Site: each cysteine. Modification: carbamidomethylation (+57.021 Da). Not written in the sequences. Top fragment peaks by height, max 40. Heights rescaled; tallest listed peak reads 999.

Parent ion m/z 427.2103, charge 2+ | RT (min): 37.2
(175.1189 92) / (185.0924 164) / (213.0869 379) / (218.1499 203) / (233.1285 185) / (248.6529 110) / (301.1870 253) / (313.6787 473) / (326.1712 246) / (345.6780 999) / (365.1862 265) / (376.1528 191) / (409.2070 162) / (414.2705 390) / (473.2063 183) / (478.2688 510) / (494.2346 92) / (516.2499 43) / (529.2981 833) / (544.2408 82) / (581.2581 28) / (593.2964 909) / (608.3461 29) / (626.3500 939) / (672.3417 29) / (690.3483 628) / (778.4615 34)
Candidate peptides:
1) YPDLM(ox)AK (99%)
Molecular formula: C38H60N8O12S | Bond coverage: 5 of 6 | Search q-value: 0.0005 | Precursor neutral mass: 852.406 Da | Stretches of unproven order: A6-K7
What each peak is: 218.1499 [y2], 365.1862 [y3], 478.2688 [y4], 593.2964 [y5], 690.3483 [y6], 345.6780 [y6++], 376.1528 [b3], 301.1870 [y3-CH4SO], 414.2705 [y4-CH4SO], 529.2981 [y5-CH4SO], 626.3500 [y6-CH4SO], 672.3417 [y6-H2O], 313.6787 [y6-CH4SO++], 233.1285 [a2], 185.0924 [int(PD-CO)], 213.0869 [int(PD)], 326.1712 [int(PDL)], 473.2063 [int(PDLM(ox))], 544.2408 [int(PDLM(ox)A)]

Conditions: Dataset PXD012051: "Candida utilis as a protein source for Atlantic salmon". The sample was prepared from Salmo salar. Sample details: material: blood plasma. Peptides were produced with trypsin as the protease. The mass spectrometer was Q Exactive.